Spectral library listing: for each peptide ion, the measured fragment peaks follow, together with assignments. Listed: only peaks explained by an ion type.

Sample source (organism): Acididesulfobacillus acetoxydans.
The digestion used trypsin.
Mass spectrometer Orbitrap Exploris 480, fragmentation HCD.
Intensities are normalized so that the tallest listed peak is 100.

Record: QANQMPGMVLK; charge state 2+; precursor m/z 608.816
101.072 12 a1
104.054 4 immonium M
129.103 25 y1-H2O
130.087 8 y1-NH3
147.114 19 y1
155.082 17 PG internal
172.109 16 a2
182.092 8 b2-H2O
183.078 9 b2-NH3
200.104 14 b2
242.188 3 y2-H2O
243.110 10 NQ internal
260.199 14 y2
286.122 8 MPG internal
296.138 3 b3-H2O
297.121 15 b3-NH3
314.148 20 b3
322.696 4 y6++
359.268 8 y3
385.192 14 PGMV internal
424.198 5 b4-H2O
425.181 28 b4-NH3
442.206 3 b4
490.309 4 y4
498.276 11 PGMVL internal
547.329 9 y5
555.236 8 b5-H2O
556.223 5 b5-NH3
599.812 40 prec-H2O++
644.384 100 y6
709.314 6 b7-H2O
775.424 29 y7
840.352 11 b8-H2O
886.461 8 y8-NH3
903.482 6 y8
939.425 12 b9-H2O
1017.527 20 y9
1088.564 9 y10
Reliability: very strong